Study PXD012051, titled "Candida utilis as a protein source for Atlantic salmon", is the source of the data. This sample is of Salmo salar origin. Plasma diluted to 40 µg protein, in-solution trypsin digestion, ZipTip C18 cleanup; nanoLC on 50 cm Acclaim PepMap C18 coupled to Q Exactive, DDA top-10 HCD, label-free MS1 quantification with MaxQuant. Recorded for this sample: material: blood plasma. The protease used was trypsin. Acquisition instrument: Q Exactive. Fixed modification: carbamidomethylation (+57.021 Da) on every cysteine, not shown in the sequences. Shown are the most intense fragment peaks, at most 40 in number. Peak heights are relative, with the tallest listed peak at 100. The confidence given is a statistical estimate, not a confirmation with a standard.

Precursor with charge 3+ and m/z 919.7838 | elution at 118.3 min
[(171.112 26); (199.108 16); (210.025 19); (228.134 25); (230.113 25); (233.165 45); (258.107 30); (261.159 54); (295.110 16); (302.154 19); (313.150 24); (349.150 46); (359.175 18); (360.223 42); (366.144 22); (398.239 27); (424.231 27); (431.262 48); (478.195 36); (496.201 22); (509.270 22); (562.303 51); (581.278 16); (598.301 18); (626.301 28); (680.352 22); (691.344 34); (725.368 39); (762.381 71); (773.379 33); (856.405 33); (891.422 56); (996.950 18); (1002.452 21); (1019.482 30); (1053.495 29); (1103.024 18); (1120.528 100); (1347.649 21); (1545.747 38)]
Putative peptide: FLYMAVMVQEPTGGITQEAEMANVK (almost certain)
Mods: none
Explained intensity: 77%
Backbone bonds with an ion: 14 of 24
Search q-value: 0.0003
Protein match: Complement C5 isoform X1 (c5, A0A1S3PRG9)
Location: 320-344
Neutral mass: 2756.330 Da
Residues the ladder does not order: F1-L2, Y3-A5, V8-E10, P11-T12, G13-I15, N23-K25
Peak annotations:
y10	1120.528
y7	762.381
y8	891.422
b2	261.159
y5	562.303
y4	431.262
a2	233.165
y3	360.223
b6	725.368
y15	1545.747
y6	691.344
y15++	773.379
b7	856.405
int. QE	258.107
y9	1019.482
b5	626.301
int. AV	171.112
int. TQ	230.113
int. VQ	228.134
int. PTGG	313.150
int. YMA	366.144
y9-NH3	1002.452
y13	1347.649
int. MAV	302.154
int. MVQ	359.175
a5	598.301
int. PT	199.108
int. YM	295.110